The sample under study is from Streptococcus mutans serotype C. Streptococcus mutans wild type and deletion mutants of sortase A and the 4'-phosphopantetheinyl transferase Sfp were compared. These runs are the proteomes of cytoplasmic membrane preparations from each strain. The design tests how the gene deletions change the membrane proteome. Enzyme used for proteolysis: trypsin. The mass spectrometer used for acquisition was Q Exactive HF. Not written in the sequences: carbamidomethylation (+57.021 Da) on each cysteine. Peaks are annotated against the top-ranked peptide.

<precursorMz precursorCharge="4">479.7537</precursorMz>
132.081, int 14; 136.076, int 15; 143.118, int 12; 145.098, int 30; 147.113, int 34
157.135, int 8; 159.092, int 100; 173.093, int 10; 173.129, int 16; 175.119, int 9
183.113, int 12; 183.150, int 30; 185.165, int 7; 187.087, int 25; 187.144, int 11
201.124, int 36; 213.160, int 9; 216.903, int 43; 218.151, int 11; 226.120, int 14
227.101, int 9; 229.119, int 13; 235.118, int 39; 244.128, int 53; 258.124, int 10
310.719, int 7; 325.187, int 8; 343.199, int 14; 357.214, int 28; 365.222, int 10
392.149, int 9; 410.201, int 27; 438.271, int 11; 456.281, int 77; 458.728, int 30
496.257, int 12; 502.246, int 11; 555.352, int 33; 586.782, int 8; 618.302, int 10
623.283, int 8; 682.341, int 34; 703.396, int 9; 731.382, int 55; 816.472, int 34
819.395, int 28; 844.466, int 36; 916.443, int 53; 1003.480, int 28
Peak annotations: 147.113 [y1 +K] | 218.151 [y2 +A] | 365.222 [y3 +F] | 183.113 [y3++] | 496.257 [y4 +M] | 682.341 [y5 +W] | 819.395 [y6 +H] | 410.201 [y6++] | 916.443 [y7 +P] | 458.728 [y7++] | 1003.480 [y8 +S] | 502.246 [y8++] | 244.128 [b2 +KD] | 357.214 [b3 +I] | 456.281 [b4 +V] | 555.352 [b5 +V] | 201.124 [y2-NH3] | 586.782 [y9-NH3++] | 226.120 [b2-H2O] | 227.101 [b2-NH3] | 438.271 [b4-H2O] | 145.098 [int. TA-CO] | 173.093 [int. TA] | 185.165 [int. IV-CO] | 213.160 [int. IV] | 229.119 [int. DI] | 235.118 [int. PH] | 258.124 [int. AW] | 159.092 [imm W]
Top hit: KDIVVTAWSPHWMFAK
Confidence: 99%
Runners-up: none found
Mods: none
Elemental formula: C92H134N22O21S
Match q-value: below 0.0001
Source protein: ABC transporter permease/substrate binding protein (IGS65_002940, A0AAX1K4T5)
Protein positions: 478-493
Species: Streptococcus mutans
Precursor neutral mass: 1914.986 Da